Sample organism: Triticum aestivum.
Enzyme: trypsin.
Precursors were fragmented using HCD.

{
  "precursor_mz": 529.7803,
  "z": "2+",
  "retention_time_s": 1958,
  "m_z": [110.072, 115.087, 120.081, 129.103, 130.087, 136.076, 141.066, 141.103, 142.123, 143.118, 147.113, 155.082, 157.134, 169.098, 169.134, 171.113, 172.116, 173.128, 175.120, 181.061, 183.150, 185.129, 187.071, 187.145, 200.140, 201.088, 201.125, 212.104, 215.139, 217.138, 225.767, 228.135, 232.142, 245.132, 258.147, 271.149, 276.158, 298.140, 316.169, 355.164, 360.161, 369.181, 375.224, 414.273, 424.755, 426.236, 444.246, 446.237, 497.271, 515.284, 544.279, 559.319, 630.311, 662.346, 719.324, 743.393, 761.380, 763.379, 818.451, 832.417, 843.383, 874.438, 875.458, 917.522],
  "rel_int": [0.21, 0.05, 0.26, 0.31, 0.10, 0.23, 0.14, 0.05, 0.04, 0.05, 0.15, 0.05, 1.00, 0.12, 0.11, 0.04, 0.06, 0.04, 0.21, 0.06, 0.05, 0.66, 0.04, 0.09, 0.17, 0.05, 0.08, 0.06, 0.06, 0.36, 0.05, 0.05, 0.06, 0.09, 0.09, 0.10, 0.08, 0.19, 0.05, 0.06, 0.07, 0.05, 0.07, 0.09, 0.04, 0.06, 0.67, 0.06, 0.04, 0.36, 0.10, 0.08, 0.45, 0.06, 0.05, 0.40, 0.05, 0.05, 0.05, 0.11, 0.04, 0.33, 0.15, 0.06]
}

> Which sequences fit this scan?
1) ALMLDAPAEK (confidence 0.99)

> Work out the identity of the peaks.
| m/z | ion |
|---|---|
| 129.103 | y1-H2O |
| 130.087 | y1-NH3 |
| 141.103 | int(AP-CO) |
| 147.113 | y1 |
| 157.134 | a2 |
| 169.098 | int(AP) |
| 185.129 | b2 |
| 187.071 | int(DA) |
| 201.088 | int(AE) |
| 217.138 | int(LM-CO) |
| 245.132 | int(LM) |
| 258.147 | y5++ |
| 276.158 | y2 |
| 298.140 | int(PAE) |
| 316.169 | b3 |
| 355.164 | int(DAPA) |
| 360.161 | int(MLD) |
| 426.236 | y4-H2O |
| 444.246 | y4 |
| 497.271 | y5-H2O |
| 515.284 | y5 |
| 544.279 | b5 |
| 630.311 | y6 |
| 743.393 | y7 |
| 874.438 | y8 |

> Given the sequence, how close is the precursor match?
The m/z calculates to 529.7812, so the error is -1.6 ppm.

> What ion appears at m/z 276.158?
The signal at m/z 276.158 is annotated y2: the last 2 residues (EK), charge 1+.

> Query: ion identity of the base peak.
m/z 157.134: a2, the first 2 residues (AL), charge 1+, minus CO.

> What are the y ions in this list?
y1, y2, y4, y5, y6, y7 and y8.